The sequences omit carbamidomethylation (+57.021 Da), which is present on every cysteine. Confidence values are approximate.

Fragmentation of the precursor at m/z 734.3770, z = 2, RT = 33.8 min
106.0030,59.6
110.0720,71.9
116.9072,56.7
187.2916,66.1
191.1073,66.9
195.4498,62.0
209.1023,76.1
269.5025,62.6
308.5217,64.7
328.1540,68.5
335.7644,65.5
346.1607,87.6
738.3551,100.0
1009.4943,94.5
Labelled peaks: 738.3551 [y_6], 1009.4943 [y_9 +TAV], 209.1023 [b_2 +AH], 346.1607 [b_3 +H], 328.1540 [b_3-H2O], 110.0720 [imm H]
Best hit: AHHLTAVPHEEAR (high)
Formula: C63H98N22O19 | Monoisotopic mass: 1466.7379 Da | Bonds covered: 4 of 12 | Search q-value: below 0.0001 | Precursor neutral mass: 1466.739 Da | Order not fixed by the main ion series: A1-H2, T5-V7, P8-R13

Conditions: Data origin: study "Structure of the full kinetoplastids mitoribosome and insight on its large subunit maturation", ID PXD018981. The study's record names Leishmania tarentolae and Trypanosoma cruzi cruzi. Cryo-EM study of mitoribosomes purified from the kinetoplastid parasites Leishmania tarentolae and Trypanosoma cruzi. Proteomics of the purified mitoribosome samples identifies their protein composition. The two species are analysed separately, without a treatment comparison. The digesting enzyme was trypsin. Measured on Q Exactive (HCD).